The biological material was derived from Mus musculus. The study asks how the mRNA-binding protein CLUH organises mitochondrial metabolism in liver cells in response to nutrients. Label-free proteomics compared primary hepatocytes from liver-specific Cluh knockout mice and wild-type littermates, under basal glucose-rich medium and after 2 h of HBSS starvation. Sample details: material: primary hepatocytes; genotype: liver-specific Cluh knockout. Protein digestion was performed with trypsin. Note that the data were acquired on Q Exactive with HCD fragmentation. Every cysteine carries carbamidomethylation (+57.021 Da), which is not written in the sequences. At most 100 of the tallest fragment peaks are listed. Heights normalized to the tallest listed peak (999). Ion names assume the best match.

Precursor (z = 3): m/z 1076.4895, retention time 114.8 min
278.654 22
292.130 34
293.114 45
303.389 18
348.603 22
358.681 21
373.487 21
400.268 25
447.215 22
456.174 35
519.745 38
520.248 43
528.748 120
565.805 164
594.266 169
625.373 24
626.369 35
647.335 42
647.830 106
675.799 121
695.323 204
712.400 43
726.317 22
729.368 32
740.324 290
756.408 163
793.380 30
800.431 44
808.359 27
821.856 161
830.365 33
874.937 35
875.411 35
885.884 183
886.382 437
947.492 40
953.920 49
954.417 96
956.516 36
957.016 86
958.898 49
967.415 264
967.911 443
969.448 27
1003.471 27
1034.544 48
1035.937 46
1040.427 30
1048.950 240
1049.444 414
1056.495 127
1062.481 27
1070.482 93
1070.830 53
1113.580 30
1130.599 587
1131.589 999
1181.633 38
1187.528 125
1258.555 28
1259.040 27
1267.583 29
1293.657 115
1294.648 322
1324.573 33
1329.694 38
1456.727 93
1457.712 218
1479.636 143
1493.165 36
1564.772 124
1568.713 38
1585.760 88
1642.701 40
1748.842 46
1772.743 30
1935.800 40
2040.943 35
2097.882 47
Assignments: 400.268 (y3+ +RPK); 626.369 (y5+ +PQ[+0.9840]); 800.431 (y7+ +SS); 947.492 (y8+ +F); 1034.544 (y9+ +S); 1131.589 (y10+ +P); 1294.648 (y11+ +Y); 647.830 (y11++); 1457.712 (y12+ +Y); 729.368 (y12++); 1585.760 (y13+ +Q); 793.380 (y13++); 1748.842 (y14+ +Y); 2040.943 (y16+ +YE); 695.323 (b7+); 447.215 (b9++ +PT); 1056.495 (b10+ +Y); 528.748 (b10++); 1187.528 (b11+ +M); 594.266 (b11++); 675.799 (b12++ +Y); 1479.636 (b13+ +E); 740.324 (b13++); 1642.701 (b14+ +Y); 821.856 (b14++); 885.884 (b15++ +Q); 967.415 (b16++ +Y); 1048.950 (b17++ +Y); 1113.580 (y10-H2O+); 1258.555 (y20-NH3++); 875.411 (b9-H2O+); 519.745 (b10-H2O++); 958.898 (b16-NH3++); 1040.427 (b17-NH3++); 1070.482 (prec-H2O+++); 1070.830 (prec-NH3+++); 292.130 (int YQ); 293.114 (int YE); 520.248 (b10-H2O++ isotope); 967.911 (b16++ isotope); 1049.444 (b17++ isotope)
Peptide call: GHRDTGAPTYMYEYQYYPSFSSPQ[+0.9840]RPK
Estimated confidence: 95%
PTMs: deamidation on Q24
Calculated mass: 3226.4454 Da
Mass error: +0.4 ppm
Intensity explained: 67%
Bonds covered: 15 of 26
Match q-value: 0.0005
Species: Mus musculus
Precursor neutral mass: 3226.447 Da
Order not shown by the fragments: G1-A7, P8-T9, P23-Q24, R25-K27